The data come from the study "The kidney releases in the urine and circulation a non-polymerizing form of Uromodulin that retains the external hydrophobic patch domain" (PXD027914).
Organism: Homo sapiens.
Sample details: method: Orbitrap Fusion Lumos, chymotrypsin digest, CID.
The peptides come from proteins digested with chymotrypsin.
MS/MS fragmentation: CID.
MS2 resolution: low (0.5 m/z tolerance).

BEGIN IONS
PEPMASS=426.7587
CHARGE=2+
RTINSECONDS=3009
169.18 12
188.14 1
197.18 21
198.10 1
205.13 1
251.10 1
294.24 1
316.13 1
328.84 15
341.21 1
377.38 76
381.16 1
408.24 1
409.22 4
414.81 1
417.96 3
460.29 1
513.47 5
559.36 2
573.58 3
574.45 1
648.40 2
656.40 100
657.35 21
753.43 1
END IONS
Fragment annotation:
ion	m/z
y1 +W	205.13
y3 +VR	460.29
y5 +PV	656.40
y5^2	328.84
y6^2 +P	377.38
b2 +VP	197.18
b6	648.40
a2	169.18
precursor-18^2	417.96
y5 iso1	657.35
Candidates: {"VPPVVRW": "confident, 99%"}
Modifications: none
Chemical formula: C42H65N11O8
Precursor mass error: +1.3 ppm
Intensity explained: 90%
Backbone bonds with an ion: 4 of 6
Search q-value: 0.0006
Protein: Complement C3 (C3, P01024)
Position in protein: 1249-1255
Organism: Homo sapiens
Residues whose order the peaks leave open: P3-V4, V5-R6